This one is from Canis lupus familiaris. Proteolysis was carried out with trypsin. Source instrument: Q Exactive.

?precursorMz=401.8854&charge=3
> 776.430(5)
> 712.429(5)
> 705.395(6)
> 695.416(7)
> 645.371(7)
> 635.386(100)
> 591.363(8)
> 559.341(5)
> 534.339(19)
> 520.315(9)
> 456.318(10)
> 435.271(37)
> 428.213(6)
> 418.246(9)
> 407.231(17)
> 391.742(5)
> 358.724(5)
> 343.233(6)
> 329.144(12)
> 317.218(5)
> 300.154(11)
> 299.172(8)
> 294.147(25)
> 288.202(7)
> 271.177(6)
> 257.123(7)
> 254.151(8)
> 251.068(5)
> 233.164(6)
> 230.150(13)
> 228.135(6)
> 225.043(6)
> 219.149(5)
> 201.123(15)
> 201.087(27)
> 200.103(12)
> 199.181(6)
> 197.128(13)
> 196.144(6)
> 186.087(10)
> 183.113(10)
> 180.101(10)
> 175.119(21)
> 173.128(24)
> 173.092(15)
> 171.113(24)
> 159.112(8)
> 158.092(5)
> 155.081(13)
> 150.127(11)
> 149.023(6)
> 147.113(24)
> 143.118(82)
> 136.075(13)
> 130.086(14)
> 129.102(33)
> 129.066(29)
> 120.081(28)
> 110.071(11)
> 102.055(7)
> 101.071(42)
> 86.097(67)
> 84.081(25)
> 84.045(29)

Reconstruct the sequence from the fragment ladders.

The precursor ion (m/z 401.8854, charge 3+) has a neutral mass of 1202.634 Da.

y fragments, read from the C-terminus, starting with one water and one proton (19.018):
y1 147.113: +128.095 = K
y2 294.147: +147.034 = M(+15.99)
y3 407.231: +113.084 = L/I
y4 520.315: +113.084 = L/I
y6 705.395: +185.080 = possibly A + N, or G + Q
y7 776.430: +71.035 = A
Last y ion to whole peptide (MH+): 427.21 = an unread stretch

The b ladder begins at 1.007 (a proton) and is read from the N-terminus:
b ion 129.066: +128.059 = possibly Q, or A + G
b ion 200.103: +71.037 = A
b ion 329.144: +129.041 = E
b ion 428.213: +99.069 = V

Combined: [gap 128.059]AEVA[gap 185.080]LLM(+15.99)K. These steps give only the mass of each gap. Any L could be I.

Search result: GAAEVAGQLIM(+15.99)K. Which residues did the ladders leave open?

128.059: GA, 128.059 by calculation
185.080: GQ, 185.080 by calculation
The whole peptide comes to 1202.633 Da, against 1202.634 measured.

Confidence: near certain
Peak assignments: 147.113 (y_1), 294.147 (y_2), 407.231 (y_3), 520.315 (y_4), 705.395 (y_6), 776.430 (y_7), 129.066 (b_2), 200.103 (b_3), 329.144 (b_4), 428.213 (b_5), 129.102 (y_1-H2O), 130.086 (y_1-NH3), 230.150 (y_2-CH4SO), 343.233 (y_3-CH4SO), 456.318 (y_4-CH4SO), 712.429 (y_7-CH4SO), 101.071 (a_2), 228.135 (int(VAG)), 257.123 (int(AGQ)), 299.172 (int(GQL)), 300.154 (int(AEV)), 84.045 (Imm-E-H2O), 84.081 (Imm-K-NH3), 86.097 (Imm-L/I), 102.055 (Imm-E)